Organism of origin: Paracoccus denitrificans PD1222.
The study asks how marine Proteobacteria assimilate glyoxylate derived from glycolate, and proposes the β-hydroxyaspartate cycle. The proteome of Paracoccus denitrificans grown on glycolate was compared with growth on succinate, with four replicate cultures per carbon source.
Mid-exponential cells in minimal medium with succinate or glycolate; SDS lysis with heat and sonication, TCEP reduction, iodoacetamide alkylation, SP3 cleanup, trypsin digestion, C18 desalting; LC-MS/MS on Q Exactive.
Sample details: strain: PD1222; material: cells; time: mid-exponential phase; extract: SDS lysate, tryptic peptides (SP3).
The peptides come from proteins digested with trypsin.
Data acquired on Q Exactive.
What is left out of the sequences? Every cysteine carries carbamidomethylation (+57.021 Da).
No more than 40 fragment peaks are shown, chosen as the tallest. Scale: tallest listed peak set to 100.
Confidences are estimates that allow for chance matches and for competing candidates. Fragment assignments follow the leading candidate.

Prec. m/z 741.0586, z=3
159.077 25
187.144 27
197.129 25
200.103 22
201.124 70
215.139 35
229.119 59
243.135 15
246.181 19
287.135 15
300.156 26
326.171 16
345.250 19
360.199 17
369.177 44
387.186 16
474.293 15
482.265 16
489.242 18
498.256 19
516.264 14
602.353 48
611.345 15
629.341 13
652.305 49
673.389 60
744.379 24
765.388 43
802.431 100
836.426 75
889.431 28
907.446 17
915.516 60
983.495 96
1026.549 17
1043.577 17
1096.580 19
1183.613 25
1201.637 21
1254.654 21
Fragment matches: 159.077: internal-SA | 187.144: a(2) | 197.129: b(2)-18 | 200.103: internal-AQ | 201.124: internal-LS | 215.139: b(2) | 243.135: internal-IE | 246.181: y(2) | 287.135: internal-SAQ | 326.171: b(3)-18 | 345.250: y(3) | 474.293: y(4) | 498.256: b(5)-18 | 516.264: b(5) | 602.353: y(6) | 611.345: b(6)-18 | 673.389: y(7) | 744.379: b(7) | 802.431: y(8) | 889.431: b(8)-18 | 907.446: b(8) | 915.516: y(9) | 1026.549: y(10)-17 | 1043.577: y(10) | 1201.637: y(12)
Best match: ITEATIDYLSAQIEAGAEVVK (prob. 0.99)
Modifications: none
Molecular formula: C98H161N23O35
Monoisotopic mass: 2220.1525 Da
Share of listed intensity explained: 58%
Bond coverage: 13 of 20
Protein: Uroporphyrinogen decarboxylase (hemE, A1B852)
Observed mass: 2220.154 Da
Probable second peptide in the scan: DIASLFALYEQGR, charge 2, m/z 741.88; its peaks: 229.119: b(2) | 300.156: b(3) | 360.199: y(3) | 387.186: b(4) | 489.242: y(4) | 652.305: y(5) | 765.388: y(6) | 836.426: y(7) | 983.495: y(8) | 1096.580: y(9) | 1183.613: y(10) | 1254.654: y(11)